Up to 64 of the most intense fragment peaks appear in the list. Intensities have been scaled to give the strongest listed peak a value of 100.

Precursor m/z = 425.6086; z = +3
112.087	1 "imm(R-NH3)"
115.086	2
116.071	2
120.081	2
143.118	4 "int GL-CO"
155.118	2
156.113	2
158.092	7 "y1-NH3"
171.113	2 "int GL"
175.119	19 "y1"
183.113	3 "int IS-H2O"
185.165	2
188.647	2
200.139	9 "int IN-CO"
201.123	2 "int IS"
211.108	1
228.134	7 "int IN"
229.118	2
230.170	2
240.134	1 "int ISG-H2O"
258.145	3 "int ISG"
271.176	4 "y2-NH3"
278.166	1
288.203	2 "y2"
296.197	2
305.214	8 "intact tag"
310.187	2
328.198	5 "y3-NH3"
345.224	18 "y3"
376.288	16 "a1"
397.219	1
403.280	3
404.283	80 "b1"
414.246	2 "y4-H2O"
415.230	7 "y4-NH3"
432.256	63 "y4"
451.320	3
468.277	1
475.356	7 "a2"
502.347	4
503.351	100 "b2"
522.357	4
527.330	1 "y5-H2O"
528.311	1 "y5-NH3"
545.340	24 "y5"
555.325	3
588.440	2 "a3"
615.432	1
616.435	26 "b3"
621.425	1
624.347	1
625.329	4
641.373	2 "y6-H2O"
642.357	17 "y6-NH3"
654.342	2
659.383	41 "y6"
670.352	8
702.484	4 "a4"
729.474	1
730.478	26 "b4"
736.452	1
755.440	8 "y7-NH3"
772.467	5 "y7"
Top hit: (+304.21)-VVINISGLR (confident)
Monoisotopic mass: 1273.8043 Da | Error: -0.2 ppm | Cleavages seen: 8 of 8 | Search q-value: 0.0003

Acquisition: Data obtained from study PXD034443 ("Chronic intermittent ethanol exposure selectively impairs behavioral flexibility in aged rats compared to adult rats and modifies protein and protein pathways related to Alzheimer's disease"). Sample organism: Rattus norvegicus. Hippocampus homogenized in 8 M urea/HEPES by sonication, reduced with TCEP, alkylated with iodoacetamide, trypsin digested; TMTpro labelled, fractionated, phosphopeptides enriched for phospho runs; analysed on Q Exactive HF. Sample conditions: material: hippocampus; time: aged (70 weeks old at start); tmt mix: ethanol gavage and water gavage rats; fraction: 18. Digestion enzyme: trypsin. Instrument of acquisition: Q Exactive HF.